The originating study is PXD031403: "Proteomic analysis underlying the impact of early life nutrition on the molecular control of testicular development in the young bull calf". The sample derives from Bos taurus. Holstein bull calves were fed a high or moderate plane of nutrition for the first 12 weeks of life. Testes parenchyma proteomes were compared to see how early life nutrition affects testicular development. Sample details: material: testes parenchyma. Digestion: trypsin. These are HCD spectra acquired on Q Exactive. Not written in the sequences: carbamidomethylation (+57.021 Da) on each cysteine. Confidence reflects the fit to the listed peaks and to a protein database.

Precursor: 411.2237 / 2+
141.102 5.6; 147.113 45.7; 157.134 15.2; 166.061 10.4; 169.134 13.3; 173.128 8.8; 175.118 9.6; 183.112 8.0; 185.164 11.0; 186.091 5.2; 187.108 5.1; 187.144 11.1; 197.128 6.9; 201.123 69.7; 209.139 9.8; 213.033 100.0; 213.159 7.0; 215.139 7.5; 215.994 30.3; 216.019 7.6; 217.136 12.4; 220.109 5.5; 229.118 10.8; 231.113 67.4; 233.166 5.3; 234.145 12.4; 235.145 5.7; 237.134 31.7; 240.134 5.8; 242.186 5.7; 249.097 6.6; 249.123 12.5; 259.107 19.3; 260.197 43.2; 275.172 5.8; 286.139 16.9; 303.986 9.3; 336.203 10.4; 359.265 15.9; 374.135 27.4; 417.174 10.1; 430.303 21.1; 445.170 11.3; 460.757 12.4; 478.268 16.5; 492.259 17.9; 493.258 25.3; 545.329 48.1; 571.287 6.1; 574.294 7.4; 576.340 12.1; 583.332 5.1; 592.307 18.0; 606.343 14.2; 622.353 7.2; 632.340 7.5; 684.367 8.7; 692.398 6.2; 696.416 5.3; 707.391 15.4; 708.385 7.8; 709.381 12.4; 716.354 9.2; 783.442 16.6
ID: EFDAVLK
How sure: confident, 99%
Mods: none
Precursor mass error: -0.3 ppm
Share of listed intensity explained: 26%
Cleavages seen: 6 of 6
Organism: Bos taurus
Neutral mass: 820.433 Da
Residues the ladder does not order: none
Ion assignments:
147.113,y1
260.197,y2
359.265,y3
430.303,y4
545.329,y5
692.398,y6
242.186,y2-H2O
259.107,b2-H2O
374.135,b3-H2O
445.170,b4-H2O
249.123,a2
286.139,int(DAV)